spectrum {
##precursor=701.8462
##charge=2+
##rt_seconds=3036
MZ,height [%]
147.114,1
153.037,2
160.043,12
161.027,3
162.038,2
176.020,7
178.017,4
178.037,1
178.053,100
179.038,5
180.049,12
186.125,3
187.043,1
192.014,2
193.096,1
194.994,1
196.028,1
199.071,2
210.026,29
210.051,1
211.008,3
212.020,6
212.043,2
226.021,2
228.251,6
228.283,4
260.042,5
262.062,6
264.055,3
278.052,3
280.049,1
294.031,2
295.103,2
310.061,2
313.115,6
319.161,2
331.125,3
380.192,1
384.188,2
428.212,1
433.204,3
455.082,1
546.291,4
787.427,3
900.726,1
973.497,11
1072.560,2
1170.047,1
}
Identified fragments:
mz,ion
147.114,y1
199.071,b2-H2O
313.115,b3-H2O
319.161,y3
331.125,b3
433.204,y4
546.291,y5
787.427,y7
973.497,y9
1072.560,y10
Peptide call: ESNVGELQLNGDK, probability 90%
Modified residues: none
Elemental formula: C57H95N17O24
Calculated monoisotopic mass: 1401.6736 Da
Bonds covered: 7 of 12

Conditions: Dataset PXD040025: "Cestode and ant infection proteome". Sample origin: Temnothorax nylanderi. Haemolymph in ammonium bicarbonate, reduced (DTT), alkylated (iodoacetamide), LysC/trypsin digested, C18 StageTip; nanoLC 50 cm C18, 90 min gradient, Orbitrap Exploris 480 Top20 DDA with HCD. Digestion: trypsin. Fragmentation = HCD.